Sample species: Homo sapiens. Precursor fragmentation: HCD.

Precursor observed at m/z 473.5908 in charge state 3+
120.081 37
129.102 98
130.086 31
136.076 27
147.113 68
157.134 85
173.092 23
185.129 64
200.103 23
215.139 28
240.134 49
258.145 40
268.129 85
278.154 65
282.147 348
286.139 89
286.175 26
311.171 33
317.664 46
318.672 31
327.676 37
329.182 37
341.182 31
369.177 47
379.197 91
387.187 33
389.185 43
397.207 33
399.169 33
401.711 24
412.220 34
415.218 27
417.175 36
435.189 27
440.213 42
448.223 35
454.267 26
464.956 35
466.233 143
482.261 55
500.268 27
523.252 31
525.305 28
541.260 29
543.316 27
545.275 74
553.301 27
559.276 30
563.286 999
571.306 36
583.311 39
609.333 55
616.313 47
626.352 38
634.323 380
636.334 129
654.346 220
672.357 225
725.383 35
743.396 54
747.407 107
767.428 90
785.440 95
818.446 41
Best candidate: Q(+0.98)KEITALAPSTMK
Est. probability: 99%
Could also be: none close
PTMs: deamidation on Q1 | Neutral mass: 1417.751 Da | Order not fixed by the main ion series: Q1-K2
Explained peaks: 147.113 -> y1; 278.154 -> y2; 379.197 -> y3; 466.233 -> y4; 563.286 -> y5; 282.147 -> y5++; 634.323 -> y6; 317.664 -> y6++; 747.407 -> y7; 818.446 -> y8; 258.145 -> b2; 387.187 -> b3; 500.268 -> b4; 672.357 -> b6; 785.440 -> b7; 571.306 -> b11++; 129.102 -> y1-H2O; 130.086 -> y1-NH3; 448.223 -> y4-H2O; 545.275 -> y5-H2O; 616.313 -> y6-H2O; 240.134 -> b2-H2O; 369.177 -> b3-H2O; 482.261 -> b4-H2O; 583.311 -> b5-H2O; 654.346 -> b6-H2O; 327.676 -> b6-H2O++; 767.428 -> b7-H2O; 157.134 -> internal AL-CO; 173.092 -> internal TA; 185.129 -> internal AL; 215.139 -> internal IT; 268.129 -> internal PST-H2O; 286.139 -> internal PST; 286.175 -> internal ITA; 415.218 -> internal EITA